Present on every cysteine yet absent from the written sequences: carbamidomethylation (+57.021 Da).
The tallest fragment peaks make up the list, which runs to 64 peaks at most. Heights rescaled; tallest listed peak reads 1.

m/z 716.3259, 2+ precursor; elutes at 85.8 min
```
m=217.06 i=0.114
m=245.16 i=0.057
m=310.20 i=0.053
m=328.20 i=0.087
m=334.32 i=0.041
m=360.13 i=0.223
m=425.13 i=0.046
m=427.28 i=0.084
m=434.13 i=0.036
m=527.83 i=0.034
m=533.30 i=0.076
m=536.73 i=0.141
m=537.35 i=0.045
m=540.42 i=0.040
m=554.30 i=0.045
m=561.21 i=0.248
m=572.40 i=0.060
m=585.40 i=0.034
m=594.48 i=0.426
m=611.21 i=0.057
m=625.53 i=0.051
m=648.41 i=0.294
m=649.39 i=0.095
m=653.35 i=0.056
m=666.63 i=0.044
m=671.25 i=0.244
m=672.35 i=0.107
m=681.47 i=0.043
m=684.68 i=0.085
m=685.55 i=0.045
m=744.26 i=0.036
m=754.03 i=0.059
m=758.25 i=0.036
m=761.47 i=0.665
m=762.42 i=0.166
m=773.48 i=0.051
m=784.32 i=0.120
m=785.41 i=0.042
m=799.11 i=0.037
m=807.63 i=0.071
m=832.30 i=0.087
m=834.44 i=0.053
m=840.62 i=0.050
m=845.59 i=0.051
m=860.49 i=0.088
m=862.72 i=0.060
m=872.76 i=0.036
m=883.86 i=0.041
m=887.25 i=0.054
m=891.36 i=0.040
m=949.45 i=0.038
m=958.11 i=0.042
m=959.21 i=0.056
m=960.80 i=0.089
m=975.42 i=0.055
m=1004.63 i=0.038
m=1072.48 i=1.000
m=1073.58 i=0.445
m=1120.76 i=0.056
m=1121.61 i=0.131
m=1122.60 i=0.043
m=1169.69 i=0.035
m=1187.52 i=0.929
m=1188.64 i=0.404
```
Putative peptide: IMDPDVIDVDHY
Assignment confidence: high
Modified residues: none
Molecular formula: C63H94N14O22S
Calculated mass: 1430.6388 Da
Measured neutral mass: 1430.637 Da
Specificity: one end was not made by the enzyme
Order taken from the database: I1-M2, D10-Y12
Fragment ions:
m/z 434.13: y3
m/z 533.30: y4
m/z 648.41: y5
m/z 761.47: y6
m/z 860.49: y7
m/z 975.42: y8
m/z 1072.48: y9
m/z 536.73: y9++
m/z 1187.52: y10
m/z 594.48: y10++
m/z 245.16: b2
m/z 360.13: b3
m/z 572.40: b5
m/z 671.25: b6
m/z 784.32: b7
m/z 554.30: b5-H2O
m/z 653.35: b6-H2O
m/z 217.06: a2
m/z 649.39: y5 iso1
m/z 672.35: b6 iso1
m/z 762.42: y6 iso1
m/z 785.41: b7 iso1
m/z 1073.58: y9 iso1
m/z 1188.64: y10 iso1

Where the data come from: Sample conditions: organism: Lotmaria passim; material: extracellular polymeric substances with extracellular vesicles from promastigotes; time: late-log phase; extract: 100,000 x g ultracentrifugation pellet, in-gel trypsin digest. Enzyme: trypsin. Fragmentation by CID; spectra measured on LTQ Orbitrap Velos. Fragment m/z values are accurate only to about 0.5.